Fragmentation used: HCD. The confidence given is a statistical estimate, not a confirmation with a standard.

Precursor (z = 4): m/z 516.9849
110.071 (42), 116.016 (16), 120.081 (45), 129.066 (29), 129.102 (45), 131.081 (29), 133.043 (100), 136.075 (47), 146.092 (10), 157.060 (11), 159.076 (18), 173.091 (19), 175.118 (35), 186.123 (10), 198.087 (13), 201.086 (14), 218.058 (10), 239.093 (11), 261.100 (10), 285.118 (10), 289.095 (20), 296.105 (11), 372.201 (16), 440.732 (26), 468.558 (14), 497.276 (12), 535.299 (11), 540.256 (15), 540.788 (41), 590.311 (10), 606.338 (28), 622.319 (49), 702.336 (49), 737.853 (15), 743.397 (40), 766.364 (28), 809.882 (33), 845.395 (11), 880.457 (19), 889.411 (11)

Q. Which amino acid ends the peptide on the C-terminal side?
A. R, arginine.

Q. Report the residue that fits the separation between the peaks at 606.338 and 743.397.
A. Spacing 137.059 -> histidine (H), residue mass 137.059.

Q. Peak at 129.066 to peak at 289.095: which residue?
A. The gap comes to 160.029. The residue that fits is cysteine (C) with carbamidomethylation, residue mass 160.031.

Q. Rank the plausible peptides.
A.
  AGC(cam)SASGAC(cam)YSLHHATMKR [0.99]

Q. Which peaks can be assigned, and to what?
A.
| m/z | ion |
|---|---|
| 133.043 | immonium C(cam) |
| 622.319 | y10(2+) |
| 702.336 | y11(2+) |
| 136.075 | immonium Y |
| 110.071 | immonium H |
| 540.788 | y9(2+) |
| 743.397 | y6 |
| 175.118 | y1 |
| 809.882 | y14(2+) |
| 129.066 | b2 |
| 131.081 | int(SA-CO) |
| 606.338 | y5 |
| 766.364 | y13(2+) |
| 440.732 | y7(2+) |
| 289.095 | b3 |
| 880.457 | y7 |
| 173.091 | int(AT) |
| 159.076 | int(SA) |
| 372.201 | y6(2+) |
| 540.256 | y14(3+) |
| 737.853 | y12(2+) |
| 468.558 | y11(3+) |
| 497.276 | y8(2+) |
| 535.299 | y4 |
| 845.395 | y15(2+) |
| 218.058 | int(GC(cam)) |
| 261.100 | a3 |

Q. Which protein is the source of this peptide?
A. C-type lectin domain family 14 member A (CLEC14A, Q86T13), residues 29 to 47.

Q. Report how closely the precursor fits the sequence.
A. +0.8 ppm, based on a calculated m/z of 516.9845.